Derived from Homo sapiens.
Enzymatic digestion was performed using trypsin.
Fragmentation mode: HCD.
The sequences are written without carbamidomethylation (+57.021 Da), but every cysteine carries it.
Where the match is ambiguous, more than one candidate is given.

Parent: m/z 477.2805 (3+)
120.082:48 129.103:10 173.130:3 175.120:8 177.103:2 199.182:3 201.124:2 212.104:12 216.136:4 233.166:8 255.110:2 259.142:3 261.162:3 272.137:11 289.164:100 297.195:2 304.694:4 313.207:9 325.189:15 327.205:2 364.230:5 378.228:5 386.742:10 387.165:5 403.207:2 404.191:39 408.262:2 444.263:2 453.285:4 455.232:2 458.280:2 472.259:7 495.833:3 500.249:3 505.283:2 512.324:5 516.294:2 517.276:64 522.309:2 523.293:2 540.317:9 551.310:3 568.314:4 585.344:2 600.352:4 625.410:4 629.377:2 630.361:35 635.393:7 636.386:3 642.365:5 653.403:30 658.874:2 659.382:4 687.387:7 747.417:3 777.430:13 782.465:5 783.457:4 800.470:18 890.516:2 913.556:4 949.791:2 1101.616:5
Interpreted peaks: 120.082 = immonium F, 173.130 = a2, 175.120 = y1, 201.124 = b2, 212.104 = internal PN, 216.136 = internal SK, 233.166 = internal IF-28, 259.142 = y4^2+, 261.162 = internal IF, 272.137 = y2-17, 289.164 = y2, 325.189 = internal PNI, 327.205 = b6^2+, 387.165 = y3-17, 404.191 = y3, 408.262 = b4-18, 453.285 = internal KPNI, 472.259 = internal PNIF, 500.249 = y4-17, 512.324 = a5, 517.276 = y4, 522.309 = b5-18, 523.293 = b5-17, 540.317 = b5, 551.310 = y9^2+, 585.344 = internal PNIFI, 625.410 = a6, 630.361 = y5, 635.393 = b6-18, 653.403 = b6, 658.874 = y11^2+, 777.430 = y6, 782.465 = b7-18, 800.470 = b7, 890.516 = y7, 913.556 = b8, 1101.616 = y9
Top hit: LSKPNIFILN[Deamidated]NR
ID confidence: almost certain, 99%
Mods: deamidation on N10
Chemical formula: C65H108N18O18
Calculated mass: 1428.8089 Da
Share of listed intensity explained: 83%
Bond coverage: 10 of 11
Organism: Homo sapiens
Precursor neutral mass: 1428.820 Da